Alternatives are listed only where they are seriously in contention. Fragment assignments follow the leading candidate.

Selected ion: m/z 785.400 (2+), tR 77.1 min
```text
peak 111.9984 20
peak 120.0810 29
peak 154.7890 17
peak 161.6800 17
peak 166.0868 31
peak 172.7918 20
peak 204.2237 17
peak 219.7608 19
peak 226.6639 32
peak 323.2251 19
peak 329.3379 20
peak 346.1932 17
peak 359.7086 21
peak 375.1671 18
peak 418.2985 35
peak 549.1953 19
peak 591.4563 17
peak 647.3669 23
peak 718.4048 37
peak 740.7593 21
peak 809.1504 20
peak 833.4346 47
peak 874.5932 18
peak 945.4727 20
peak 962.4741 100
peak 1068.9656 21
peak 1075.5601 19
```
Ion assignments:
  166.09 y1 +F
  418.30 b1 +(tmtpro)-I
  647.37 b3 +DN
  718.40 b4 +A
  833.43 b5 +D
  962.47 b6 +E
  1075.56 b7 +L
  120.08 imm. F
Hits:
  (tmtpro)-IDNADELLESF (very high, 99%)
Modified residues: a TMTpro tag on the N-terminus
Elemental formula: C63[13C]7H109N13[15N]2O25
Matched intensity: 46%
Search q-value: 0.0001
Peptide ends: one end was not made by the enzyme

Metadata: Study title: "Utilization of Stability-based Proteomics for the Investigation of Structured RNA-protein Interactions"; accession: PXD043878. This sample is of Homo sapiens origin. Conditions of this sample: strain: LNCaP; material: nuclear lysate. The protease used was trypsin. The peptide ions were fragmented by HCD; the mass spectrometer was Orbitrap Exploris 480.